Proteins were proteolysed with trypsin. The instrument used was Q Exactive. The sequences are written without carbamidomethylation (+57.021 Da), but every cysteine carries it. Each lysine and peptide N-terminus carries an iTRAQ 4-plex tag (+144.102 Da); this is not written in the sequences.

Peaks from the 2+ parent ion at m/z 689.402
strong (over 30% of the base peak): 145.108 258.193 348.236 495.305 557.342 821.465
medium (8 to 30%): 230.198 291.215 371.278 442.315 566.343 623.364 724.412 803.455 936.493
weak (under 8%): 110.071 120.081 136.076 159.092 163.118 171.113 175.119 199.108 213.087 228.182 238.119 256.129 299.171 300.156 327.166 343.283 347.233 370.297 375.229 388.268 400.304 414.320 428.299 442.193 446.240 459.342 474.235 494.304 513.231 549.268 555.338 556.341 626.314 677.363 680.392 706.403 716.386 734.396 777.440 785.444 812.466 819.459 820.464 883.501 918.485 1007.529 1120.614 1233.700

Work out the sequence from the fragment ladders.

In neutral form, the 2+ precursor at m/z 689.402 has a mass of 1376.789 Da.

y series, C-terminal residue first, counted from water plus a proton (19.018):
y1 291.215: +272.197 = K(+144.10)
y2 348.236: +57.021 = G
y3 495.305: +147.069 = F
y4 566.343: +71.038 = A
y5 623.364: +57.021 = G
y6 724.412: +101.048 = T
y7 821.465: +97.053 = P
y8 936.493: +115.028 = D
y9 1007.529: +71.036 = A
y10 1120.614: +113.085 = L/I
Step from the final y ion to the whole peptide (MH+): 257.18 = L/I with the terminal +144.10

b series, read from the N-terminus, starting from a proton (1.007):
b1 258.193: +257.186 = L/I with the terminal +144.10
b2 371.278: +113.085 = L/I
b3 442.315: +71.037 = A
b4 557.342: +115.027 = D
b? 812.466: +255.124 = a gap, not read here
b? 883.501: +71.035 = A
Taking water and the last b ion from MH+ leaves 476.29 = a gap, not read here

Result: LLADPTGAFGK, 1376.791 Da (calculated). These steps cannot tell L from I.

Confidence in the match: almost certain
Peak identities:
| m/z | ion |
|---|---|
| 120.081 | imm(F) |
| 145.108 | whole tag |
| 171.113 | internal PT-CO |
| 199.108 | internal PT |
| 213.087 | internal DP |
| 230.198 | a1 |
| 238.119 | internal PTG-H2O |
| 256.129 | internal PTG |
| 258.193 | b1 |
| 291.215 | y1 |
| 300.156 | internal LAD |
| 327.166 | internal PTGA |
| 343.283 | a2 |
| 348.236 | y2 |
| 371.278 | b2 |
| 414.320 | a3 |
| 442.315 | b3 |
| 474.235 | internal PTGAF |
| 495.305 | y3 |
| 557.342 | b4 |
| 566.343 | y4 |
| 623.364 | y5 |
| 680.392 | precursor-H2O^2 |
| 706.403 | y6-H2O |
| 724.412 | y6 |
| 803.455 | y7-H2O |
| 812.466 | b7 |
| 821.465 | y7 |
| 883.501 | b8 |
| 918.485 | y8-H2O |
| 936.493 | y8 |
| 1007.529 | y9 |
| 1120.614 | y10 |